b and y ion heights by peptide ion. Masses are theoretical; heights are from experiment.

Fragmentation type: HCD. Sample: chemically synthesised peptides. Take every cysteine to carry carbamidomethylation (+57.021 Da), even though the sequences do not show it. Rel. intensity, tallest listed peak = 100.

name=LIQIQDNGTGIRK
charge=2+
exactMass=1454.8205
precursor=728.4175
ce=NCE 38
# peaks
mz 147.113 intensity 56 "y1"
mz 227.175 intensity 56 "b2"
mz 303.214 intensity 11 "y2"
mz 355.234 intensity 67 "b3"
mz 473.319 intensity 11 "y4"
mz 631.389 intensity 44 "y6"
mz 745.432 intensity 89 "y7"
mz 860.458 intensity 67 "y8"
mz 988.517 intensity 100 "y9"
mz 1101.601 intensity 89 "y10"
mz 1229.660 intensity 44 "y11"

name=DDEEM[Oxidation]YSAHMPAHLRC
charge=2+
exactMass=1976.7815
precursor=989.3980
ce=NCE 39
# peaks
mz 179.048 intensity 5 "y1"
mz 231.061 intensity 31 "b2"
mz 335.150 intensity 11 "y2"
mz 360.104 intensity 27 "b3"
mz 448.234 intensity 11 "y3"
mz 489.146 intensity 17 "b4"
mz 511.245 intensity 2 "y8^2+"
mz 585.293 intensity 11 "y4"
mz 636.182 intensity 5 "b5"
mz 656.330 intensity 9 "y5"
mz 753.382 intensity 100 "y6"
mz 884.423 intensity 35 "y7"
mz 1021.482 intensity 26 "y8"
mz 1092.519 intensity 15 "y9"
mz 1094.373 intensity 2 "b9"
mz 1179.551 intensity 23 "y10"
mz 1342.614 intensity 9 "y11"

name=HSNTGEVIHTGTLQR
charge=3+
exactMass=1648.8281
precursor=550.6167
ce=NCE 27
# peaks
mz 175.119 intensity 11 "y1"
mz 225.098 intensity 35 "b2"
mz 303.178 intensity 3 "y2"
mz 313.630 intensity 3 "b6^2+"
mz 339.141 intensity 3 "b3"
mz 363.164 intensity 5 "b7^2+"
mz 406.722 intensity 67 "y7^2+"
mz 416.262 intensity 3 "y3"
mz 419.706 intensity 2 "b8^2+"
mz 440.189 intensity 2 "b4"
mz 463.264 intensity 14 "y8^2+"
mz 488.236 intensity 54 "b9^2+"
mz 512.799 intensity 12 "y9^2+"
mz 517.309 intensity 6 "y4"
mz 538.760 intensity 41 "b10^2+"
mz 567.270 intensity 5 "b11^2+"
mz 574.331 intensity 56 "y5"
mz 577.320 intensity 4 "y10^2+"
mz 605.831 intensity 9 "y11^2+"
mz 617.794 intensity 3 "b12^2+"
mz 626.253 intensity 29 "b6"
mz 656.354 intensity 11 "y12^2+"
mz 674.336 intensity 3 "b13^2+"
mz 675.378 intensity 100 "y6"
mz 713.376 intensity 50 "y13^2+"
mz 725.321 intensity 49 "b7"
mz 738.365 intensity 7 "b14^2+"
mz 756.892 intensity 98 "y14^2+"
mz 812.437 intensity 59 "y7"
mz 838.405 intensity 57 "b8"
mz 925.521 intensity 11 "y8"
mz 1024.590 intensity 4 "y9"
mz 1210.654 intensity 3 "y11"